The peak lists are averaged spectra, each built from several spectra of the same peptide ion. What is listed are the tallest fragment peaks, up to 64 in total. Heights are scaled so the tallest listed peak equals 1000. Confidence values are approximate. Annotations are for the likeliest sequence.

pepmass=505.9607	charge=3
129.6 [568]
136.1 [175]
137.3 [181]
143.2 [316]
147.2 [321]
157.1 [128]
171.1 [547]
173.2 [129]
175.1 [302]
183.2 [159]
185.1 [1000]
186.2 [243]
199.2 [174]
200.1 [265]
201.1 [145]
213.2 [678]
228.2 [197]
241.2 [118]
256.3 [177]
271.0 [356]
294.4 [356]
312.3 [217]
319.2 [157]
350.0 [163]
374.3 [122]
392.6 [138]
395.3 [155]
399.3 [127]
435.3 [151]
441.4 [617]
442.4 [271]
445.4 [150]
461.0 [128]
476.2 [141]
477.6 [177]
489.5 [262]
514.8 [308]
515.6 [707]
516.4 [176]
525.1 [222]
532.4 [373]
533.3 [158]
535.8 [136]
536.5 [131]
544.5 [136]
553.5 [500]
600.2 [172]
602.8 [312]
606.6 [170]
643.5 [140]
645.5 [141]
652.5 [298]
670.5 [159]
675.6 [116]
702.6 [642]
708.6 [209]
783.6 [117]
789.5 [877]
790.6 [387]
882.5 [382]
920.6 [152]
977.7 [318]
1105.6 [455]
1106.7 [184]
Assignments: 175.1 (y1 +R), 374.3 (y3 +AK), 445.4 (y4 +A), 532.4 (y5 +S), 645.5 (y6 +I), 702.6 (y7 +G), 789.5 (y8 +S), 395.3 (y8++), 920.6 (y9 +M), 461.0 (y9++), 977.7 (y10 +G), 489.5 (y10++), 525.1 (y11++ +A), 1105.6 (y12 +G), 553.5 (y12++), 602.8 (y13++ +V), 652.5 (y14++ +V), 435.3 (y14+++), 213.2 (b2 +VI), 312.3 (b3 +V), 536.5 (b12++), 157.1 (y1-H2O), 544.5 (y12-H2O++), 643.5 (y14-H2O++), 185.1 (a2), 533.3 (y5 isotope), 790.6 (y8 isotope), 1106.7 (y12 isotope)
Proposed sequence: VIVVGAGMSGISAAKR (prob. 99%)
Mods: none
Theoretical neutral mass: 1514.8603 Da
Matched intensity: 50%
Backbone bonds with an ion: 13 of 15
Protein: Polyamine oxidase 1 (MPAO1, O64411)
Residues: 35-50

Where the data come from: Sample species: Zea mays. For these spectra the fragmentation method was HCD. Expect fragment mass errors of up to 0.5 m/z.